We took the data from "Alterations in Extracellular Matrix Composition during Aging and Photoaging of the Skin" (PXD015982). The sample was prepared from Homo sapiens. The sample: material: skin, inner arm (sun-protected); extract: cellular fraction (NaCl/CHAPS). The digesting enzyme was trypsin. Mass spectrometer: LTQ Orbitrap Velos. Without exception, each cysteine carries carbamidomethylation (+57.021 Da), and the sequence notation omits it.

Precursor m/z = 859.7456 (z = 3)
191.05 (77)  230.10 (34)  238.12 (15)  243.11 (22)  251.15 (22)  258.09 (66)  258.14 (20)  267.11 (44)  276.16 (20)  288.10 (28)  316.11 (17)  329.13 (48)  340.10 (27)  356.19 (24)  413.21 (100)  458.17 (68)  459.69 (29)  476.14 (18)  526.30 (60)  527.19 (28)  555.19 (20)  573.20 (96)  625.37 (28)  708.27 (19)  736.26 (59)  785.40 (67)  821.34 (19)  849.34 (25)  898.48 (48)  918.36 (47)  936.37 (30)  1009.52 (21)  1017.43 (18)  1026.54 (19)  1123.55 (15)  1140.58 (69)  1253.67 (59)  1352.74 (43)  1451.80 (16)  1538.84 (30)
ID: (+43.01)-M(+15.99)PCAEDYLSVVLNQLCVLHEK - 0.75; alternatively (+43.01)-MP(+15.99)CAEDYLSVVLNQLCVLHEK - 0.10
Protein match: Albumin (ALB, P02768)
Organism: Homo sapiens
Precursor neutral mass: 2576.215 Da
What each peak is (top candidate): 191.05 b1, 230.10 internal PC-CO, 243.11 internal NQ, 251.15 internal LH, 258.09 internal PC, 258.14 y2-H2O, 267.11 internal HE, 276.16 y2, 288.10 b2, 316.11 internal AED, 329.13 internal PCA, 356.19 internal LNQ, 413.21 y3, 458.17 internal PCAE, 476.14 internal CAED, 526.30 y4, 573.20 internal PCAED, 625.37 y5, 736.26 internal PCAEDY, 785.40 y6, 898.48 y7, 1009.52 y8-NH3, 1026.54 y8, 1123.55 y9-NH3, 1140.58 y9, 1253.67 y10, 1352.74 y11, 1451.80 y12, 1538.84 y13